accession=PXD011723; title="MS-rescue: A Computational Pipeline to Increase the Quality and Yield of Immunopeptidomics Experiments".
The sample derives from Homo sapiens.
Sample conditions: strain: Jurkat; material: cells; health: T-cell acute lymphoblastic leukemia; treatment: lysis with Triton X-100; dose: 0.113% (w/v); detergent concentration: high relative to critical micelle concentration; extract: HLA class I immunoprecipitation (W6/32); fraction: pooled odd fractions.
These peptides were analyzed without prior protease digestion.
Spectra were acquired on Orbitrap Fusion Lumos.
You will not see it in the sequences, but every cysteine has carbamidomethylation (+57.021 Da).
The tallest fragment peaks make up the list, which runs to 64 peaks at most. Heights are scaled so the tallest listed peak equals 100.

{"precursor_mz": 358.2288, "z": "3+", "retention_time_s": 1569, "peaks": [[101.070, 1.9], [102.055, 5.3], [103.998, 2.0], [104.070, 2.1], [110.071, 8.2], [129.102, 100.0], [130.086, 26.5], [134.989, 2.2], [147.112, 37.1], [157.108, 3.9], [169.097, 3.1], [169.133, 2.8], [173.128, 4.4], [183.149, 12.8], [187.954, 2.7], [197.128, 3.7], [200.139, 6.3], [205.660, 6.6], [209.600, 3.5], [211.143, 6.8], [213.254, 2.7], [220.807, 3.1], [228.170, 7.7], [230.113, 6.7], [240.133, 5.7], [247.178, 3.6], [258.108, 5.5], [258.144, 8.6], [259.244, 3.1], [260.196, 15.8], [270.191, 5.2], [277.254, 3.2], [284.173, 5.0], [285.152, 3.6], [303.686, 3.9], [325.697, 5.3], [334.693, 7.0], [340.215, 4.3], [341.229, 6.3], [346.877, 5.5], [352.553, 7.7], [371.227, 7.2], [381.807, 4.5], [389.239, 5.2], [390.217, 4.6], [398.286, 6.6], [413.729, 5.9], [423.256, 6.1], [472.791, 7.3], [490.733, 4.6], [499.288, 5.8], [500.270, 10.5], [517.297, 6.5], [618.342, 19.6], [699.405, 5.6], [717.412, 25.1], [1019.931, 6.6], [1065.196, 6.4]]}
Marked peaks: 147.112 [y1 +K], 260.196 [y2 +L], 389.239 [y3 +E], 517.297 [y4 +Q], 618.342 [y5 +T], 717.412 [y6 +V], 423.256 [y7++ +K], 472.791 [y8++ +V], 228.170 [b2 +KV], 129.102 [y1-H2O], 130.086 [y1-NH3], 371.227 [y3-H2O], 499.288 [y4-H2O], 500.270 [y4-NH3], 699.405 [y6-H2O], 211.143 [b2-NH3], 352.553 [parent-NH3+++], 230.113 [internal TQ], 258.108 [internal QE], 101.070 [Imm-Q], 102.055 [Imm-E]
Likeliest peptide: KVKVTQELK 99%
Mods: none
Molecular formula: C48H89N13O14
Error: -0.6 ppm
Share of listed intensity explained: 64%
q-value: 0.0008
Protein: F-BAR and double SH3 domains protein 2 (FCHSD2, O94868)
Position in protein: 7-15
Observed mass: 1071.665 Da
Stretches of unproven order: none